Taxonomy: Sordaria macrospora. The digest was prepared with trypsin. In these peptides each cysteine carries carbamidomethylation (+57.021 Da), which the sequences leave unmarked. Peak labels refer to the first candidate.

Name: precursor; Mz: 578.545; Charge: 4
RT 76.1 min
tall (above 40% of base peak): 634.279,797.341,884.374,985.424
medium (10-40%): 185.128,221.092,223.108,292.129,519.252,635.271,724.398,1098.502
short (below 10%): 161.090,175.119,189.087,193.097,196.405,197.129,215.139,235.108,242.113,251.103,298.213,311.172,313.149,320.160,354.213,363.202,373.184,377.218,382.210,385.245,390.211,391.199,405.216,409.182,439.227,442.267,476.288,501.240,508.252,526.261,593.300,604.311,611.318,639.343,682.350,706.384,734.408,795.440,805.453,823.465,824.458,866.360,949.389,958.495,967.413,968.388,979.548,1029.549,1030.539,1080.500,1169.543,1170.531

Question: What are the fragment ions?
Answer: y1 175.119, y3 390.211, y4 519.252, y5 634.279, y6 797.341, y7 884.374, y8 985.424, y9 1098.502, y10 1169.543, b2 185.128, b3 298.213, b4 385.245, b5 442.267, b9 724.398, b10 823.465, b12 979.548, y3-NH3 373.184, y4-H2O 501.240, y7-H2O 866.360, y8-H2O 967.413, y8-NH3 968.388, y9-H2O 1080.500, b9-H2O 706.384, b10-H2O 805.453, internal-TS 189.087, internal-GY-CO 193.097, internal-IT-H2O 197.129, internal-IT 215.139, internal-GY 221.092, internal-SY-CO 223.108, internal-YA 235.108, internal-SGP 242.113, internal-SY 251.103, internal-GYA 292.129, internal-SGPA 313.149, internal-VGY 320.160, internal-PAGGV 382.210, internal-VGYA 391.199, internal-GYAI 405.216

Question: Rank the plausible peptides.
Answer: {"AILSGPAGGVVGYAITSYDENTR": 0.99}

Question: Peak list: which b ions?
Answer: b2, b3, b4, b5, b9, b10 and b12.